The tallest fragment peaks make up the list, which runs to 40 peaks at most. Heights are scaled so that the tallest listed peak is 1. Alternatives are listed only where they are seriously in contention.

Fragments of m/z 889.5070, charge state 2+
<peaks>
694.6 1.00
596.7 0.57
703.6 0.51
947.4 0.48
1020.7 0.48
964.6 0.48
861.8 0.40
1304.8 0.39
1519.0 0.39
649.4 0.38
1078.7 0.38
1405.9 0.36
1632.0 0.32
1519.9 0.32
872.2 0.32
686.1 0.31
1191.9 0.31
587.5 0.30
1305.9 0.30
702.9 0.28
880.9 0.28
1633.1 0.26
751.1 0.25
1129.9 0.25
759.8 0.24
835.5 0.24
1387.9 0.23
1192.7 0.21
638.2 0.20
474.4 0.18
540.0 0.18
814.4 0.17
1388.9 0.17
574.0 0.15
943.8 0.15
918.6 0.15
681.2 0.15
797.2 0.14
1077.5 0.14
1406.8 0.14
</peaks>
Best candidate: SIRYESVENLLTLIK (high, 99%)
Modified residues: none; Elemental formula: C80H136N20O25; Error: +0.5 ppm; Matched intensity: 50%; Backbone bonds with an ion: 9 of 14; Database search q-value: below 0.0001; Observed mass: 1776.999 Da; Residues whose order the peaks leave open: S1-E5, S6-V7
Peaks accounted for: {"y4": 474.4, "b9++": 540.0, "y5": 587.5, "b5": 649.4, "b12++": 703.6, "b7": 835.5, "precursor-H2O++": 880.9, "y8": 943.8, "b8": 964.6, "b9": 1078.7, "y10": 1129.9, "b11": 1304.8, "b11 M+1": 1305.9, "b12-H2O": 1387.9, "b12": 1405.9, "b12 M+1": 1406.8, "b13": 1519.0, "b13 M+1": 1519.9, "b14": 1632.0, "b14 M+1": 1633.1}

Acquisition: The sample was obtained from Staphylococcus aureus subsp. aureus str. Newman. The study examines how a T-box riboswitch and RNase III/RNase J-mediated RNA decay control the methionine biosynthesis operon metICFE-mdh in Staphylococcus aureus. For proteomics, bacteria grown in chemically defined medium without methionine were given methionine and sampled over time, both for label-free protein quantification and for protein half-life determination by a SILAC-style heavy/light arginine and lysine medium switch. The protease used was trypsin. Fragmentation was done with CID. Low-resolution MS/MS; allow 0.5 m/z on fragment masses.